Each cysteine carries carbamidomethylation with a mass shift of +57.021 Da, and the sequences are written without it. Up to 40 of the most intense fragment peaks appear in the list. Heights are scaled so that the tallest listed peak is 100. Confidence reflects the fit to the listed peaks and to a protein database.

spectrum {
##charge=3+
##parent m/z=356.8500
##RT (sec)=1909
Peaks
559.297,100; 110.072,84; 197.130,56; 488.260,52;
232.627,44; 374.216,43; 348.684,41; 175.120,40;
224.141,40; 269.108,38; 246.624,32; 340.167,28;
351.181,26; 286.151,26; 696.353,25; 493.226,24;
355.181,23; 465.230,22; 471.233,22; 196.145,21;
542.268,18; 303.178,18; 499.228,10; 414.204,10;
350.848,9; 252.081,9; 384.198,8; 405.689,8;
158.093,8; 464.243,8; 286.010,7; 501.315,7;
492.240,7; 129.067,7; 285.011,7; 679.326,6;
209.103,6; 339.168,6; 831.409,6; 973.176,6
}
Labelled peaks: 110.072 is imm. H, 158.093 is y1-NH3+, 175.120 is y1+, 209.103 is int. HA, 224.141 is b2-H2O+, 246.624 is b4-H2O++, 269.108 is int. MH, 286.151 is y2-NH3+, 303.178 is y2+, 339.168 is b6-H2O++, 340.167 is y6-NH3++, 348.684 is y6++, 350.848 is p-H2O+++, 351.181 is p-NH3+++, 355.181 is b3-H2O+, 374.216 is y3+, 405.689 is y7-NH3++, 414.204 is y7++, 471.233 is y4-NH3+, 488.260 is y4+, 492.240 is b4-H2O+, 493.226 is b4-NH3+, 542.268 is y5-NH3+, 559.297 is y5+, 679.326 is y6-NH3+, 696.353 is y6+
Best hit: QLMHANAQR (0.90)
Molecular formula: C43H73N17O13S | Monoisotopic mass: 1067.5294 Da | Matched intensity: 77% | Backbone bonds with an ion: 7 of 8 | Protein: Gamma-interferon-inducible lysosomal thiol reductase (IFI30, P13284)

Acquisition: Material from Homo sapiens was analysed. Peptides were fragmented with HCD.